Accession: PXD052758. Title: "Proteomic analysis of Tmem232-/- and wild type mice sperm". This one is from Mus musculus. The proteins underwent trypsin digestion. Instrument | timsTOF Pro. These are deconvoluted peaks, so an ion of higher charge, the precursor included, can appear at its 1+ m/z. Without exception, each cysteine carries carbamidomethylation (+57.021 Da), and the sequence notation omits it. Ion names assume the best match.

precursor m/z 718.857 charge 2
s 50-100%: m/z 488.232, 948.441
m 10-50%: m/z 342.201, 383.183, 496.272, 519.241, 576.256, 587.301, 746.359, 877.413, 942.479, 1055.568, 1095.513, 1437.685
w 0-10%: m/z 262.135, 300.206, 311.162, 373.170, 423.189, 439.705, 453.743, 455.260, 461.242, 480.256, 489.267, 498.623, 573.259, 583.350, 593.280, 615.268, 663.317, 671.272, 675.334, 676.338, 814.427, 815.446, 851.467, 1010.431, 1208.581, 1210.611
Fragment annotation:
| m/z | ion |
|---|---|
| 519.241 | y5 |
| 576.256 | y6 |
| 675.334 | y7 |
| 746.359 | y8 |
| 877.413 | y9 |
| 948.441 | y10 |
| 1095.513 | y11 |
| 1208.581 | y12 |
| 342.201 | b3 |
| 489.267 | b4 |
| 373.170 | y4-NH3 |
Best hit: VELFAMAVGEDGAK
Posterior probability: 0.99
Not ruled out: -
Mods: none
Molecular formula: C63H101N15O21S
Theoretical neutral mass: 1435.7017 Da
Explained intensity: 39%
From protein: Sperm-associated antigen 17 (Spag17, Q5S003)
Order not fixed by the main ion series: V1-E2, E10-K14